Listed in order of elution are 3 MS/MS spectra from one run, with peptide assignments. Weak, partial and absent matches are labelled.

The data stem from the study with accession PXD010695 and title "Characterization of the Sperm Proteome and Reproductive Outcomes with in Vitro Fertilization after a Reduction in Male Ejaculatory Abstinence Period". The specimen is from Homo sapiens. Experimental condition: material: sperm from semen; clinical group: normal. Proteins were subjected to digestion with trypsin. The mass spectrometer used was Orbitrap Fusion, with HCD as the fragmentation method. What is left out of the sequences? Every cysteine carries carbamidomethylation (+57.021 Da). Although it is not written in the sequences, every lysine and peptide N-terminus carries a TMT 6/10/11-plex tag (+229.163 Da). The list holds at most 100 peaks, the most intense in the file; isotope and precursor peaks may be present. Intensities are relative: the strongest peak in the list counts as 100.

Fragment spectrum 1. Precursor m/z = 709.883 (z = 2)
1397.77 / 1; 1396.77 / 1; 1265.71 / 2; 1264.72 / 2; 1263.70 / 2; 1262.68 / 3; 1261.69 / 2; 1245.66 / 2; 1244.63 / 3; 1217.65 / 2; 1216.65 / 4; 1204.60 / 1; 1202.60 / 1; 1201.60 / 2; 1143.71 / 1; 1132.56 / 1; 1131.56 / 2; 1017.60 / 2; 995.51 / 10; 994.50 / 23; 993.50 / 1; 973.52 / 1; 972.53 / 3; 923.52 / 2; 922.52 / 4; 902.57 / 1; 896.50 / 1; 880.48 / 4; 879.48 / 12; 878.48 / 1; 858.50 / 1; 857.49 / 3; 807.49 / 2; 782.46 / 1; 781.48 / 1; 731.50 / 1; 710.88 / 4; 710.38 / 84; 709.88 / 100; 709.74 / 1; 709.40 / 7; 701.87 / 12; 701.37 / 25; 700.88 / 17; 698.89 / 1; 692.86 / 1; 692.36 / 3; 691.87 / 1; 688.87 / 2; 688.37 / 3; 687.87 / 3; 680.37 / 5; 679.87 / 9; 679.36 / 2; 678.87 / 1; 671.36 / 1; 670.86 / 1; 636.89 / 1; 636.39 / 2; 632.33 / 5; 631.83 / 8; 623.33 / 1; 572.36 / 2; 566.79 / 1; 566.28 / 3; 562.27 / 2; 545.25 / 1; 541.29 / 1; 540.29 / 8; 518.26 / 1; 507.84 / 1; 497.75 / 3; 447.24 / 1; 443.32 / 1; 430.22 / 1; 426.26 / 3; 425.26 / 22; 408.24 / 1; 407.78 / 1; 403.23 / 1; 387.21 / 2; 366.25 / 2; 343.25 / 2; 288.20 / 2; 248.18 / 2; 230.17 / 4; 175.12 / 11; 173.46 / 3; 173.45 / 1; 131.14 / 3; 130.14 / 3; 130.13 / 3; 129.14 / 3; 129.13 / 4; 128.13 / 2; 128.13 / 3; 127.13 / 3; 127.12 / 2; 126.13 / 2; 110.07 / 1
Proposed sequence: YGCIRDHLR (0.50); else LQAVTDDHIR with a sodium ion in place of a proton (+21.982 Da); the site is not settled (0.10)
Peak assignments under the best match:
| m/z | ion |
|---|---|
| 175.12 | y1 |
| 288.20 | y2 |
| 425.26 | y3 |
| 540.29 | y4 |
| 879.48 | b5 |
| 994.50 | b6 |
| 497.75 | b6++ |
| 1131.56 | b7 |
| 566.28 | b7++ |
| 1244.63 | b8 |
| 408.24 | y3-NH3 |
| 679.36 | y5-NH3 |
| 1216.65 | a8 |
| 700.88 | precursor-H2O++ |
| 701.37 | precursor-NH3++ |
| 709.88 | precursor++ |
| 110.07 | Imm-H |
| 230.17 | tag ion |
| 126.13 | reporter |
| 127.12 | reporter |
| 127.13 | reporter |
| 128.13 | reporter |
| 128.13 | reporter |
| 129.13 | reporter |
| 129.14 | reporter |
| 130.13 | reporter |
| 130.14 | reporter |
| 131.14 | reporter |
| 426.26 | y3 iso1 |
| 541.29 | y4 iso1 |
| 566.79 | b7++ iso1 |
| 701.87 | precursor-NH3++ iso1 |
| 710.38 | precursor++ iso1 |
| 710.88 | precursor++ iso2 |
| 880.48 | b5 iso1 |
| 995.51 | b6 iso1 |
| 1132.56 | b7 iso1 |
| 1217.65 | a8 iso1 |

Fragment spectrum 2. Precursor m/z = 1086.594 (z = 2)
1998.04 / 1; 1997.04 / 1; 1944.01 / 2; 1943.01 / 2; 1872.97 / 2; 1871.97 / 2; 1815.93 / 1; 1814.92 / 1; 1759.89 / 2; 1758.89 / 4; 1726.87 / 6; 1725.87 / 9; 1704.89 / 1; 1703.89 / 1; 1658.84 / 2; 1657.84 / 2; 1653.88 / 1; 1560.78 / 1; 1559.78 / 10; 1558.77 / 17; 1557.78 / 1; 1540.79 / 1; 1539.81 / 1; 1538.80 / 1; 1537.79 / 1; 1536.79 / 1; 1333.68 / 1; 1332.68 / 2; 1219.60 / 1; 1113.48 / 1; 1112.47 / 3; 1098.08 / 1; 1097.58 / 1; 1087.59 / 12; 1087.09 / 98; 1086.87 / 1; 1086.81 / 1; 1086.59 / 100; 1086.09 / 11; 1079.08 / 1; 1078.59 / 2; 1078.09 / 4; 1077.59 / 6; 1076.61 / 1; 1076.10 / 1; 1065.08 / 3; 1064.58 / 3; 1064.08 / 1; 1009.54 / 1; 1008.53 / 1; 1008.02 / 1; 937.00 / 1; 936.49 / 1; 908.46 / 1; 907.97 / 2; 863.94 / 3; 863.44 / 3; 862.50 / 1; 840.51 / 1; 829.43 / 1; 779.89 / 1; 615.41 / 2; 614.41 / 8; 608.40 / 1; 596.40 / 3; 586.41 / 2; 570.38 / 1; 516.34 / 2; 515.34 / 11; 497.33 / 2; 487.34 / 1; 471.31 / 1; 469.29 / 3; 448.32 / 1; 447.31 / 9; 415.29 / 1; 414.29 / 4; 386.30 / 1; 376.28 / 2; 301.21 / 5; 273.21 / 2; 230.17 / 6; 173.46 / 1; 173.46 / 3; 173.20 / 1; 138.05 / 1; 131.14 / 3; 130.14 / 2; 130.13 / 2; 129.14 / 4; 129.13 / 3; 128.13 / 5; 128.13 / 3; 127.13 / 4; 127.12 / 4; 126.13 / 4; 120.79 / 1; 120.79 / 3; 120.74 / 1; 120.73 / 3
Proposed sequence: ALTVPELTQQMFDAK and a sodium ion in place of a proton (+21.982 Da), position not fixed by the fragments (0.90)
Peak assignments:
| m/z | ion |
|---|---|
| 376.28 | y1 |
| 447.31 | y2 |
| 1219.60 | y8 |
| 1332.68 | y9 |
| 1558.77 | y11 |
| 779.89 | y11++ |
| 1657.84 | y12 |
| 829.43 | y12++ |
| 1758.89 | y13 |
| 1871.97 | y14 |
| 936.49 | y14++ |
| 301.21 | b1 |
| 414.29 | b2 |
| 515.34 | b3 |
| 614.41 | b4 |
| 1725.87 | b13 |
| 497.33 | b3-H2O |
| 596.40 | b4-H2O |
| 273.21 | a1 |
| 386.30 | a2 |
| 487.34 | a3 |
| 586.41 | a4 |
| 1077.59 | precursor-H2O++ |
| 1086.59 | precursor++ |
| 230.17 | tag ion |
| 126.13 | reporter |
| 127.12 | reporter |
| 127.13 | reporter |
| 128.13 | reporter |
| 128.13 | reporter |
| 129.13 | reporter |
| 129.14 | reporter |
| 130.13 | reporter |
| 130.14 | reporter |
| 131.14 | reporter |
| 415.29 | b2 iso1 |
| 448.32 | y2 iso1 |
| 516.34 | b3 iso1 |
| 615.41 | b4 iso1 |
| 937.00 | y14++ iso1 |
| 1078.09 | precursor-H2O++ iso1 |
| 1078.59 | precursor-H2O++ iso2 |
| 1079.08 | precursor-H2O++ iso3 |
| 1087.09 | precursor++ iso1 |
| 1087.59 | precursor++ iso2 |
| 1333.68 | y9 iso1 |
| 1559.78 | y11 iso1 |
| 1560.78 | y11 iso2 |
| 1658.84 | y12 iso1 |
| 1726.87 | b13 iso1 |
| 1759.89 | y13 iso1 |
| 1872.97 | y14 iso1 |

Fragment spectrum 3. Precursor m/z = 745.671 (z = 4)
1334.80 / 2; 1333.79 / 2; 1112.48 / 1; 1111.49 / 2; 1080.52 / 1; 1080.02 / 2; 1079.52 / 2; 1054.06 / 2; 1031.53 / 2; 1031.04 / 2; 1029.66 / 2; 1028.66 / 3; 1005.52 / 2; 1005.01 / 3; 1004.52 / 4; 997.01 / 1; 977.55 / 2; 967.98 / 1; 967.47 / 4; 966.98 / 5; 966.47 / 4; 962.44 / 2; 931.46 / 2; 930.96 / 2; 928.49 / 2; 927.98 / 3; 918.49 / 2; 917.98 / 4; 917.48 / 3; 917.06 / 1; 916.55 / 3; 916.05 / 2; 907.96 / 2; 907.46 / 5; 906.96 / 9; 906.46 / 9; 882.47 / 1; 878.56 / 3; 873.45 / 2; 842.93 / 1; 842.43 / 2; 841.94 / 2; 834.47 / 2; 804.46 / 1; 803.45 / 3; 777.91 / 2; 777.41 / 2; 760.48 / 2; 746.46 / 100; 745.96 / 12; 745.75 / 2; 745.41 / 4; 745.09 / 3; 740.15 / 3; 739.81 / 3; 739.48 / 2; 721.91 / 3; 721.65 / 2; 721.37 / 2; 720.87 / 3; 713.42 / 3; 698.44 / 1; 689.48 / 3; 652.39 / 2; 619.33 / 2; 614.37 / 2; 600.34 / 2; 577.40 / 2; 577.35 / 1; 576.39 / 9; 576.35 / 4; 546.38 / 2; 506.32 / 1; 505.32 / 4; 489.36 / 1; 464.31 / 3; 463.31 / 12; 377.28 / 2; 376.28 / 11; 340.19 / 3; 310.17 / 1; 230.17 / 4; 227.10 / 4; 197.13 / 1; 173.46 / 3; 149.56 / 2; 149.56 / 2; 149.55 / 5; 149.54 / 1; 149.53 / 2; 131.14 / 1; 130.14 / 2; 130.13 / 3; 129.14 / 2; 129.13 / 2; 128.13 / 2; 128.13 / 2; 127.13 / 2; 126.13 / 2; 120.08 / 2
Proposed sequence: AW(diox)RDPDEPVLLEEPVVLALAEK (0.75)
Peak assignments:
| m/z | ion |
|---|---|
| 376.28 | y1 |
| 505.32 | y2 |
| 576.35 | y3 |
| 760.48 | y5 |
| 720.87 | b10++ |
| 777.41 | b11++ |
| 841.94 | b12++ |
| 906.46 | b13++ |
| 1004.52 | b15++ |
| 1054.06 | b16++ |
| 916.05 | y15-H2O++ |
| 916.55 | y15-NH3++ |
| 230.17 | tag ion |
| 126.13 | reporter |
| 127.13 | reporter |
| 128.13 | reporter |
| 128.13 | reporter |
| 129.13 | reporter |
| 129.14 | reporter |
| 130.13 | reporter |
| 130.14 | reporter |
| 131.14 | reporter |
| 377.28 | y1 iso1 |
| 506.32 | y2 iso1 |
| 777.91 | b11++ iso1 |
| 842.43 | b12++ iso1 |
| 842.93 | b12++ iso2 |
| 906.96 | b13++ iso1 |
| 907.46 | b13++ iso2 |
| 907.96 | b13++ iso3 |
| 917.06 | y15-NH3++ iso1 |
| 1005.01 | b15++ iso1 |
| 1005.52 | b15++ iso2 |